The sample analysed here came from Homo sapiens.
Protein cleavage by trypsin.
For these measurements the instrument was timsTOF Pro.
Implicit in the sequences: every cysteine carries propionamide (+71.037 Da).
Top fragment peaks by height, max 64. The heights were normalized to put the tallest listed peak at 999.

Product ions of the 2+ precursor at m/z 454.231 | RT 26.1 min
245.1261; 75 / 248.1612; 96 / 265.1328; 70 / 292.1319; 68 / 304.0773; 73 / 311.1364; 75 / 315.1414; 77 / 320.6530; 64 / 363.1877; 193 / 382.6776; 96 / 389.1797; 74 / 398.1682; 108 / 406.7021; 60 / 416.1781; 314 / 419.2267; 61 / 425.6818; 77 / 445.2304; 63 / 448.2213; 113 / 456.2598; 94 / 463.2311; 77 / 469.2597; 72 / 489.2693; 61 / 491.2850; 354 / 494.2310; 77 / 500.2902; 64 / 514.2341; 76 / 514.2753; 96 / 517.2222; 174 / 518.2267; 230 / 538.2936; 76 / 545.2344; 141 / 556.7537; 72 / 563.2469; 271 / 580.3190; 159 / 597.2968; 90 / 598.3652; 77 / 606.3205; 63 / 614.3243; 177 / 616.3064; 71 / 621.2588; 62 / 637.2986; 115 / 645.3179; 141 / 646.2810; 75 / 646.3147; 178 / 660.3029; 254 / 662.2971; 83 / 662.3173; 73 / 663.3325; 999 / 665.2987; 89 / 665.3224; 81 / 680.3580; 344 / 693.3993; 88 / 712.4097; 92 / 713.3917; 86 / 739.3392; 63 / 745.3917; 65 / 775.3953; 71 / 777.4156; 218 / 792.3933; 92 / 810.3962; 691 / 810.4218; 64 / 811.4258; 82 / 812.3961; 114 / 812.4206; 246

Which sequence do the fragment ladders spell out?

The uncharged mass of the precursor at m/z 454.231 (2+) is 906.447 Da.

Beginning at water plus a proton (19.018), read the y ions from the C-terminus:
y2 248.1612: +229.1434 = a gap that fits K + T (order open)
y3 363.1877: +115.0265 = D
y4 491.2850: +128.0973 = K
y5 606.3205: +115.0355 = D
y6 663.3325: +57.0120 = G
y7 810.3962: +147.0637 = F
From the last y ion up to MH+: 97.06 = P

b fragments, read from the N-terminus, starting with one proton (1.007):
b2 245.1261: +244.1188 = a gap that fits F + P, or L/I + M (order open)
b 660.3029: +415.1768 = a gap that this step does not resolve
(MH+ - H2O) less the final b ion: 229.14 = a gap that fits K + T (order open)

Partial sequence: PFGDKD[229.1434 Da].

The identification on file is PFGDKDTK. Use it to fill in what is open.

The gap of 229.1434 is TK, calculated 229.143.
The peptide's calculated mass is 906.445 Da.

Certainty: 0.99
Peak identities: y6 = 663.3325 | y7 = 810.3962 | y4 = 491.2850 | GDKD internal = 416.1781 | b6 = 660.3029 | y3 = 363.1877 | y6-NH3 = 646.3147 | y6-H2O = 645.3179 | FGDK internal = 448.2213 | y2 = 248.1612 | y7-H2O = 792.3933 | b2 = 245.1261 | precursor-H2O²⁺ = 445.2304 | y5 = 606.3205